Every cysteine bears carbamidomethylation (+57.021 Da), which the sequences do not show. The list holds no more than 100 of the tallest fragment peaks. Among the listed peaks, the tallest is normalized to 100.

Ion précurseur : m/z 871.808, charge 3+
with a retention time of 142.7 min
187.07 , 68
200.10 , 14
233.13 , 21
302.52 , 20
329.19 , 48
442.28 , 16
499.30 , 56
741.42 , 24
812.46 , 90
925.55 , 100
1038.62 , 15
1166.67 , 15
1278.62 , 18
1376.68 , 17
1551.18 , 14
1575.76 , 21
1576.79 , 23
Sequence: [-17.0265]-QSGEPYITHPLAVAQILAELGLGPR 90%
PTMs: cyclisation to pyroglutamate on the N-terminus; Formula: C119H189N31O35; Matched intensity: 83%; Cleavages seen: 9 of 24; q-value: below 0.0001; Neutral mass: 2612.402 Da
Matched peaks: {"329.19": "y3", "442.28": "y4", "499.30": "y5", "741.42": "y7", "812.46": "y8", "925.55": "y9", "1038.62": "y10", "1166.67": "y11", "1376.68": "b13", "1575.76": "b15", "187.07": "int GE", "200.10": "int AQ"}

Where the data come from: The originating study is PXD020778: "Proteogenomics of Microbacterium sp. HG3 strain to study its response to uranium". Sample source (organism): Microbacterium sp. Sample details: strain: HG3. The sample was digested using trypsin. Acquisition instrument: Q Exactive HF.